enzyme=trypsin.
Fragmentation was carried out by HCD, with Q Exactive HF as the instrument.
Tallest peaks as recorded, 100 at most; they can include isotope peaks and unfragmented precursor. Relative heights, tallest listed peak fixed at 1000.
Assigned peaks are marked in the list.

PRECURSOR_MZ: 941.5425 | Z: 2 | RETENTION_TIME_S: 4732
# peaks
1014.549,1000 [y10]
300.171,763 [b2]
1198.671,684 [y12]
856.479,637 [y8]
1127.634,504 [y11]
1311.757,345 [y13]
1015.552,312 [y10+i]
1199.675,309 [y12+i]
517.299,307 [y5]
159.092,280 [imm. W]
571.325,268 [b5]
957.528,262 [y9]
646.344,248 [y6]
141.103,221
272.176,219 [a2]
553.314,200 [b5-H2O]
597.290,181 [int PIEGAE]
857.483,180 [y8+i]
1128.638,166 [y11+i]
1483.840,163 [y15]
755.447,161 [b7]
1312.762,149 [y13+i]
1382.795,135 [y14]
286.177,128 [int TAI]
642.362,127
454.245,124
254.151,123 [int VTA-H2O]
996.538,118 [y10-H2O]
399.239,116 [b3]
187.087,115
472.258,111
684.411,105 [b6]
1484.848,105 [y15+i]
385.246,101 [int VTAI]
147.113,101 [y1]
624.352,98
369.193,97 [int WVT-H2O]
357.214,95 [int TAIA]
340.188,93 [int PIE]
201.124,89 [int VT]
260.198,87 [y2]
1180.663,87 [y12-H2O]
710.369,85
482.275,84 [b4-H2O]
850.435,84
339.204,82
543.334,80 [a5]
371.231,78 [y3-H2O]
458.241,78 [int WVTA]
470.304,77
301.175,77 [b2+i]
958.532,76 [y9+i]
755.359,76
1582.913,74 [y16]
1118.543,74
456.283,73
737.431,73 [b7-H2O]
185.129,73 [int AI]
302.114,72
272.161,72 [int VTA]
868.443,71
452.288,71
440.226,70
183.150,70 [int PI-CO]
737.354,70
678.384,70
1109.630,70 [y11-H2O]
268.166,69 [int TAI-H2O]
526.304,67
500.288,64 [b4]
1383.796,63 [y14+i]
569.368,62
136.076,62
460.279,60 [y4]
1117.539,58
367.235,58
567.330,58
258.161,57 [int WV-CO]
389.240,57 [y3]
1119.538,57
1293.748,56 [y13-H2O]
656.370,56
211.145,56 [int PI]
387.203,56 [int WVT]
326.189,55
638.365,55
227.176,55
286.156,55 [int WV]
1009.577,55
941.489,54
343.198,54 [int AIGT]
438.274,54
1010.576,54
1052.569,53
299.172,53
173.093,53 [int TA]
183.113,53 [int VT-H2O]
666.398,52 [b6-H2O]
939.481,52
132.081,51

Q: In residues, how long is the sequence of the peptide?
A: A total of 18 residues.

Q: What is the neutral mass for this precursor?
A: 1881.070 Da, i.e. (m/z − 1.00728) × 2.

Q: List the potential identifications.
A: {"LWVTAIAIGTPIEGAEIK": "99%"}

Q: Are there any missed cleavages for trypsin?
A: The peptide contains none.

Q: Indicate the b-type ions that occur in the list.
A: b2, b3, b4, b5, b6 and b7.